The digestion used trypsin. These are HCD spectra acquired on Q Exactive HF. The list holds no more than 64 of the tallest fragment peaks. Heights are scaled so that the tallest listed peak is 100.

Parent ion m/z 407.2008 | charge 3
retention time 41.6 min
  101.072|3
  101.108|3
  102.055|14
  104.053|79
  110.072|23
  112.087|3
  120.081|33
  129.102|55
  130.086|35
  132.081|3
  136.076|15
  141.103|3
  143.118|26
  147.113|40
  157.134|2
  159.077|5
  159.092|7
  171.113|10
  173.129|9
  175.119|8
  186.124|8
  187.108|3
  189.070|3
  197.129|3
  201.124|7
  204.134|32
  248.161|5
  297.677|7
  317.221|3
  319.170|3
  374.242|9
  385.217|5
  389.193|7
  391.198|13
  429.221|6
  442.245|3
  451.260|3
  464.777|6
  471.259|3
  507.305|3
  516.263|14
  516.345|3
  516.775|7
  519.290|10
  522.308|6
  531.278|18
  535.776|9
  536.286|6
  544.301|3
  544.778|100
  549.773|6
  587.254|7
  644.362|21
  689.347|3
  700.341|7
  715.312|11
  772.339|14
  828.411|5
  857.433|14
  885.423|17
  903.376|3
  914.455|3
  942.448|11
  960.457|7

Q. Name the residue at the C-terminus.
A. That is lysine (K).

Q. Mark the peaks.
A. 544.778 -> y10^2 | 104.053 -> imm. M | 129.102 -> y1-18 | 147.113 -> y1 | 130.086 -> y1-17 | 204.134 -> y2 | 143.118 -> internal GL-28 | 102.055 -> imm. E | 516.263 -> y9^2 | 171.113 -> internal GL | 535.776 -> y10-18^2 | 374.242 -> y4 | 186.124 -> y2-18 | 159.092 -> imm. W | 828.411 -> y8-17 | 689.347 -> y7 | 317.221 -> y3 | 187.108 -> y2-17 | 112.087 -> imm. R-17 | 189.070 -> b2 | 903.376 -> b8 | 101.108 -> imm. K

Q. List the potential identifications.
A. {"MGWREGEGLGK": 0.99}

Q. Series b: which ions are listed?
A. b2 and b8.

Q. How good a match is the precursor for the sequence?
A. m/z calculated: 407.2011. Resulting error: -0.8 ppm.

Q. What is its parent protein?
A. Protein SON (Son, Q9QX47), residues 2334 to 2344.